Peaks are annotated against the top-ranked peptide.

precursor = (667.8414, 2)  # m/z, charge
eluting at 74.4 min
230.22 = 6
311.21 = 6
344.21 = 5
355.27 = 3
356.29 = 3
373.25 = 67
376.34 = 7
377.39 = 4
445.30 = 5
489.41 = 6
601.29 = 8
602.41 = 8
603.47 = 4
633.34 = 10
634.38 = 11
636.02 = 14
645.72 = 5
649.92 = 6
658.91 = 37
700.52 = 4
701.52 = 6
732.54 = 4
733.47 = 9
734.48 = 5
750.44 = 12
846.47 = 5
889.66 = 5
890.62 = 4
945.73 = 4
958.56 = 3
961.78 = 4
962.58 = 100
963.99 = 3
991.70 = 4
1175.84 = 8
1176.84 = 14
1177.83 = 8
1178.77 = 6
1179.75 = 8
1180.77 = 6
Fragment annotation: 962.58 b6, 373.25 y3, 658.91 prec-H2O^2, 750.44 b4, 733.47 b4-NH3, 489.41 b2, 734.48 b4-NH3 M+1, 846.47 y7, 732.54 b4-H2O, 356.29 y3-NH3, 355.27 y3-H2O
Peptide candidates:
#1 (+229.16)-C(+57.02)VFNPDPTR [0.98]
Mods: a TMT 6/10/11-plex tag on the N-terminus and carbamidomethylation on C1
Chemical formula: C55[13C]4H92N15[15N]O17S
Mass error: +2.3 ppm
Share of listed intensity explained: 57%
Cleavages seen: 3 of 8
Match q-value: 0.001
Protein: Vegetative incompatibility protein HET-E-1 (PAPYR_5770, A0ABQ8UKT9)
Location: 471-479
Organism: Paratrimastix pyriformis
Precursor neutral mass: 1333.668 Da

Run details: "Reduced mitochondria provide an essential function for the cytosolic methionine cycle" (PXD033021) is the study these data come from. This sample is of Paratrimastix pyriformis origin. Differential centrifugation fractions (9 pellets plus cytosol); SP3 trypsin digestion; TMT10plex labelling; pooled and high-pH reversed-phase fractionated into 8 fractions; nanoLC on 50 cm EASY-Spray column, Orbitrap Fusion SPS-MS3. Sample details: material: cells; tmt channels: differential centrifugation subcellular fractions (LOPIT). The proteins had been digested by trypsin. Instrument: Orbitrap Fusion, CID. Fragments were measured at unit resolution, so match them within 0.5 m/z.